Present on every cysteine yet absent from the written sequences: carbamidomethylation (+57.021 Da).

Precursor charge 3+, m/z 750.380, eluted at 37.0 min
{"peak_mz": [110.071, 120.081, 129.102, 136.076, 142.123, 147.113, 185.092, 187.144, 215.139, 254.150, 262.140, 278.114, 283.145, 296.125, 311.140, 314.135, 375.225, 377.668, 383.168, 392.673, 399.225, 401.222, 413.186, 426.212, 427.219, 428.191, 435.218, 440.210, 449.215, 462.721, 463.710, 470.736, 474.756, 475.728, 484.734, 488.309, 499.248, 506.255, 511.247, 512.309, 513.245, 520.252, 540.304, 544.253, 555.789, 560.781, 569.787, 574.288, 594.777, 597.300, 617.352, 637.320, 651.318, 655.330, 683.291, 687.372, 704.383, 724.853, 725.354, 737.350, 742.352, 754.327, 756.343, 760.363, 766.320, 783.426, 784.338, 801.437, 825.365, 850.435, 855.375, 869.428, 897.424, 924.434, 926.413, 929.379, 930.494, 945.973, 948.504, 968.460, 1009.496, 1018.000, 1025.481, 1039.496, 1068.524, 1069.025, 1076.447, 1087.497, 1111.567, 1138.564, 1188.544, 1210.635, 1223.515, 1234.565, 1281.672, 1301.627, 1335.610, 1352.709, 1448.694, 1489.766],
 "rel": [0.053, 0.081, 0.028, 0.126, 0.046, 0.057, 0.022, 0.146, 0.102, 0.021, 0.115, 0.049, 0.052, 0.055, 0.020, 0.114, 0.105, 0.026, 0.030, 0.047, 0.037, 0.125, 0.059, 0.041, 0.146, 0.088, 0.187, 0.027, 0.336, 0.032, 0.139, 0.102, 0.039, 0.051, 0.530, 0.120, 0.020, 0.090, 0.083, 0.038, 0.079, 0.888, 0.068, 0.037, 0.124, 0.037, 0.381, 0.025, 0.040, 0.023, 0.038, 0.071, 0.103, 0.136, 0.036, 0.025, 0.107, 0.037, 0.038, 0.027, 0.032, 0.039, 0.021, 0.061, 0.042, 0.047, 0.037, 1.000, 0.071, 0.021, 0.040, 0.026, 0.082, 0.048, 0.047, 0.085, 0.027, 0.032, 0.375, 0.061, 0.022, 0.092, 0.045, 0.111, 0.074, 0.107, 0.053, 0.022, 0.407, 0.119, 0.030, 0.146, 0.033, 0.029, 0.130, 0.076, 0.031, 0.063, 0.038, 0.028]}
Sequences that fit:
1. ITGSHTYHAAVYFPSELLDK (0.99)
Molecular formula: C104H153N25O31; Explained intensity: 78%; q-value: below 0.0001; Stretches of unproven order: G3-S4, H5-T6
Peak identities: 147.113: y(1); 262.140: y(2); 375.225: y(3); 488.309: y(4); 617.352: y(5); 704.383: y(6); 801.437: y(7); 401.222: y(7)++; 948.504: y(8); 474.756: y(8)++; 1111.567: y(9); 1210.635: y(10); 1281.672: y(11); 1352.709: y(12); 1489.766: y(13); 945.973: y(16)++; 1018.000: y(18)++; 1068.524: y(19)++; 215.139: b(2); 597.300: b(6); 760.363: b(7); 897.424: b(8); 449.215: b(8)++; 968.460: b(9); 484.734: b(9)++; 1039.496: b(10); 520.252: b(10)++; 1138.564: b(11); 569.787: b(11)++; 1301.627: b(12); 651.318: b(12)++; 1448.694: b(13); 724.853: b(13)++; 129.102: y(1)-H2O; 783.426: y(7)-H2O; 930.494: y(8)-H2O; 1009.496: y(18)-NH3++; 254.150: b(3)-H2O; 742.352: b(7)-H2O; 440.210: b(8)-H2O++; 475.728: b(9)-H2O++; 511.247: b(10)-H2O++; 560.781: b(11)-H2O++; 187.144: a(2); 869.428: a(8); 185.092: int PS; 283.145: int YF-CO; 296.125: int PSE-H2O; 311.140: int YF; 314.135: int PSE; 383.168: int TGSH; 427.219: int PSEL; 540.304: int PSELL; 655.330: int PSELLD; 110.071: imm(H); 120.081: imm(F); 136.076: imm(Y); 725.354: b(13)++ iso1; 1069.025: y(19)++ iso1
Likely also present: YNFFYDNCTTR, 2+, precursor 750.81. Ions: 278.114: b(2); 766.320: y(6); 929.379: y(7); 1076.447: y(8); 1223.515: y(9)

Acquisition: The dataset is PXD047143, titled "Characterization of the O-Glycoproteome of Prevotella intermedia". In terms of species, the sample is from Prevotella intermedia ATCC 25611 = DSM 20706. The sample: strain: ATCC 25611. Digestion protease: trypsin. Measured on Orbitrap Fusion Lumos.